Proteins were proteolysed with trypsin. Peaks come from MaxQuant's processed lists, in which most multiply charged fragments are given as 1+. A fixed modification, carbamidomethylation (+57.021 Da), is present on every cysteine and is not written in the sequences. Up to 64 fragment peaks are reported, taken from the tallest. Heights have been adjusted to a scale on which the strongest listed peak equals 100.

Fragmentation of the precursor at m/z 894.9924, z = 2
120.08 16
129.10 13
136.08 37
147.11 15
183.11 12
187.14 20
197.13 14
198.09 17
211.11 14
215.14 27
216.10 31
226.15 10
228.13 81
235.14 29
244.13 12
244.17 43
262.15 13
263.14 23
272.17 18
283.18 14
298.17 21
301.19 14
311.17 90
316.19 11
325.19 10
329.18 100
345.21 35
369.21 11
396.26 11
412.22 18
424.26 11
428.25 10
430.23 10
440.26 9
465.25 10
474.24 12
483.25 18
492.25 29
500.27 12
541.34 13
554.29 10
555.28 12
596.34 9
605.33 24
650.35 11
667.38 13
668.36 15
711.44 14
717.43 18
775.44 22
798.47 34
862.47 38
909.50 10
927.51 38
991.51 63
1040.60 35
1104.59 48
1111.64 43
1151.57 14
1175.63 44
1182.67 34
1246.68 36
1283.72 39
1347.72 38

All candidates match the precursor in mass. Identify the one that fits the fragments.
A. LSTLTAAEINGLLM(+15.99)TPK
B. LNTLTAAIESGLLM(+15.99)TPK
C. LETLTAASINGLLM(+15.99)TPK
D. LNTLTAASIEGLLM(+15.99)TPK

The answer is B, LNTLTAAIESGLLM(+15.99)TPK.

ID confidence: very high, 99%
Fragment assignments: y1-H2O at 129.10 | y1 at 147.11 | int TL-CO at 187.14 | int TL-H2O at 197.13 | int NT-H2O at 198.09 | b2-NH3 at 211.11 | int TL at 215.14 | int NT at 216.10 | y2-H2O at 226.15 | b2 at 228.13 | int TAA at 244.13 | y2 at 244.17 | int TLT-H2O at 298.17 | a3 at 301.19 | b3-H2O at 311.17 | int TLT at 316.19 | b3 at 329.18 | y3 at 345.21 | b4-H2O at 424.26 | y4-CH4SO at 428.25 | int NTLT at 430.23 | y4-H2O at 474.24 | y4 at 492.25 | y5-CH4SO at 541.34 | b6-H2O at 596.34 | y5 at 605.33 | b7-H2O at 667.38 | b7-NH3 at 668.36 | y7-CH4SO at 711.44 | y7 at 775.44 | b8 at 798.47 | y8 at 862.47 | b9-H2O at 909.50 | b9 at 927.51 | y9 at 991.51 | y10-CH4SO at 1040.60 | y10 at 1104.59 | y11-CH4SO at 1111.64 | y11 at 1175.63 | y12-CH4SO at 1182.67 | y12 at 1246.68 | y13-CH4SO at 1283.72 | y13 at 1347.72